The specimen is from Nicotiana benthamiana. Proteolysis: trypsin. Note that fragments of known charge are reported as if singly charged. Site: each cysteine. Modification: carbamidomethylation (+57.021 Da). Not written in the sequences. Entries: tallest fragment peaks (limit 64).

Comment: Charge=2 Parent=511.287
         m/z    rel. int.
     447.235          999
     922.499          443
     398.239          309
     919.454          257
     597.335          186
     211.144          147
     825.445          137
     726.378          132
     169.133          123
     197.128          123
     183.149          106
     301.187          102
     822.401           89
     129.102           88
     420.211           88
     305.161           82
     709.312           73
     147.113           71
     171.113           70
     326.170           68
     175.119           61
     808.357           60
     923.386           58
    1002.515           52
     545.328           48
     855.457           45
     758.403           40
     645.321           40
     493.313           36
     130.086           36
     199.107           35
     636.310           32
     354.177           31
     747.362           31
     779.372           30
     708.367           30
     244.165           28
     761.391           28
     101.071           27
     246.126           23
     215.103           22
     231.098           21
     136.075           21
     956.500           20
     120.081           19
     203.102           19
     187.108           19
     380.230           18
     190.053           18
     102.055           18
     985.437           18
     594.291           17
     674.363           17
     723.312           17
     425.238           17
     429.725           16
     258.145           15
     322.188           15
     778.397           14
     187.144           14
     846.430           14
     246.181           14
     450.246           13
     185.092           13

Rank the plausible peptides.
VPVQ(deam)PQQPK (prob. 99%)

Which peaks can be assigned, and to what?
147.113 y(1)
244.165 y(2)
597.335 y(5)
726.378 y(6)
825.445 y(7)
922.499 y(8)
197.128 b(2)
425.238 b(4)
129.102 y(1)-H2O
130.086 y(1)-NH3
169.133 a(2)
326.170 int(PVQ(deam))
354.177 int(PQQ)
101.071 Imm-Q

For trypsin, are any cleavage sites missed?
No.

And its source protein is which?
Uncharacterized protein LOC104218649 (LOC104218649, A0A1U7VRC5, Nicotiana sylvestris), residues 197 to 205; the same sequence is also encoded elsewhere (other genes: 1).

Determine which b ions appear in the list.
b2 and b4.

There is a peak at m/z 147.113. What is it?
m/z 147.113 is due to y(1), that is, the last residue (K), charge 1+.